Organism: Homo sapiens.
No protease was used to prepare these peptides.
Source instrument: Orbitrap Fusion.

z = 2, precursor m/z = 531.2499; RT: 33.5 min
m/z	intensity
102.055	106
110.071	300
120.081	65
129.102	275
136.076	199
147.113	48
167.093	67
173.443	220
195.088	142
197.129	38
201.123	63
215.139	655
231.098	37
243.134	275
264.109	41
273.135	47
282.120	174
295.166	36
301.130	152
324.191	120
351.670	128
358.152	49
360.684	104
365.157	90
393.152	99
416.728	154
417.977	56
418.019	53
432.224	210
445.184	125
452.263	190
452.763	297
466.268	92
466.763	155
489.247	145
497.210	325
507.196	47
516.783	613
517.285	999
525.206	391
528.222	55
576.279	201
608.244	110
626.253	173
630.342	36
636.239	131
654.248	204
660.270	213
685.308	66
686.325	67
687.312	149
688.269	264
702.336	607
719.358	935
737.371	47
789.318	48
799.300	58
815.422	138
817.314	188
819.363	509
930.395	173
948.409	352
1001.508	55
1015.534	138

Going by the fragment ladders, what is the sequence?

Precursor m/z 531.2499, charge 2+, neutral mass 1060.485 Da.

The y series is read from the C-terminus and starts from water plus a proton (19.018):
y2 295.166: +276.148 = a gap (could be L/I + Y, in either order)
y3 432.224: +137.058 = H
y4 489.247: +57.023 = G
y5 576.279: +87.032 = S
y7 819.363: +243.084 = a gap (could be D + Q, or E + N, or G + W, in either order)
y8 948.409: +129.046 = E
Remainder from the last y ion to MH+: 113.08 = L/I

b series, read from the N-terminus, beginning at a proton (1.007):
b2 243.134: +242.127 = a gap (could be E + L/I, or K + N, in either order)
b(n) 930.395: +687.261 = an unresolved gap
Gap between the last b ion and the whole peptide (MH+, less water): 113.09 = L/I

The complement of y 295.166 lies 163.06 from b 930.395: Y

Putting the steps together: LE[243.084]SGHYL. This is not a full sequence. I and L are not distinguished.

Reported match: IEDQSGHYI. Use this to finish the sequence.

DQ weighs 243.086, for the gap of 243.084.
The peptide's calculated mass is 1060.483 Da.

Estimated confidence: 99%
What each peak is: 102.055 (immonium E), 110.071 (immonium H), 136.076 (immonium Y), 215.139 (a2), 243.134 (b2), 264.109 (internal SGH-H2O), 282.120 (internal SGH), 295.166 (y2), 358.152 (internal GHY), 432.224 (y3), 445.184 (internal SGHY), 489.247 (y4), 576.279 (y5), 686.325 (y6-H2O), 687.312 (y6-NH3), 819.363 (y7), 930.395 (b8), 948.409 (y8)